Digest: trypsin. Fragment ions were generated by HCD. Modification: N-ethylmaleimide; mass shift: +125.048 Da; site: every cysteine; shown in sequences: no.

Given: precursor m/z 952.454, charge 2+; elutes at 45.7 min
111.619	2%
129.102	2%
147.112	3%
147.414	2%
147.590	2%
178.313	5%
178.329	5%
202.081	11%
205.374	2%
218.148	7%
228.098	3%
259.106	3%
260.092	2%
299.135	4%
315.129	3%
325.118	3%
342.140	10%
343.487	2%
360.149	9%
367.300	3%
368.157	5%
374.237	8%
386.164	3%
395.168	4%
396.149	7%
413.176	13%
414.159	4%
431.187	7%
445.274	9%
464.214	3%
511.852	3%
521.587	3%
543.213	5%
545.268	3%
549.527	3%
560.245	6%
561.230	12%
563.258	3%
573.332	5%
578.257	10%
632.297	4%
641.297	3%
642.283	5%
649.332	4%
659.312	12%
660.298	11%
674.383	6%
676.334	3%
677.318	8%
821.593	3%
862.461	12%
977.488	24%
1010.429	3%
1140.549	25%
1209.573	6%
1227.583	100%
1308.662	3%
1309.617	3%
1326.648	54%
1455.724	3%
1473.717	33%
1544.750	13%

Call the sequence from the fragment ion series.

In neutral form, the 2+ precursor at m/z 952.454 has a mass of 1902.893 Da.

y ions, from the C-terminus, starting at water plus a proton (19.018):
y1 147.112: +128.094 = K
y2 218.148: +71.036 = A
y 374.237: +156.089 = tentatively R, or G + V, order unknown
y 445.274: +71.037 = A
y 573.332: +128.058 = Q
y 674.383: +101.051 = T
y 862.461: +188.078 = tentatively G + M, or S + T, order unknown
y 977.488: +115.027 = D
y 1140.549: +163.061 = Y
y 1227.583: +87.034 = S
y 1326.648: +99.065 = V
y 1473.717: +147.069 = F
y 1544.750: +71.033 = A
Gap between the last y ion and the whole peptide (MH+): 359.15 = a stretch that the mass alone does not identify

b fragments, read from the N-terminus, starting with one proton (1.007):
b2 202.081: +201.074 = tentatively N + S, order unknown
b3 259.106: +57.025 = G
b4 360.149: +101.043 = T
b5 431.187: +71.038 = A
b6 578.257: +147.070 = F
b7 677.318: +99.061 = V

What the steps support is {201.074}GTAFVSYD{188.078}TQA{156.089}AK; they leave the rest open.

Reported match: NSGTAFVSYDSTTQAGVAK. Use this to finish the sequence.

NS weighs 201.075, for the gap of 201.074.
ST weighs 188.080, for the gap of 188.078.
GV weighs 156.090, for the gap of 156.089.
Peptide mass: 1902.896 Da (calculated).

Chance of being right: 99%
Assignments: 147.112 -> y1; 218.148 -> y2; 374.237 -> y4; 445.274 -> y5; 573.332 -> y6; 674.383 -> y7; 862.461 -> y9; 977.488 -> y10; 1140.549 -> y11; 1227.583 -> y12; 1326.648 -> y13; 1473.717 -> y14; 1544.750 -> y15; 202.081 -> b2; 259.106 -> b3; 360.149 -> b4; 431.187 -> b5; 578.257 -> b6; 677.318 -> b7; 129.102 -> y1-H2O; 1209.573 -> y12-H2O; 1309.617 -> y13-NH3; 1455.724 -> y14-H2O; 342.140 -> b4-H2O; 413.176 -> b5-H2O; 414.159 -> b5-NH3; 560.245 -> b6-H2O; 561.230 -> b6-NH3; 659.312 -> b7-H2O; 660.298 -> b7-NH3; 649.332 -> a7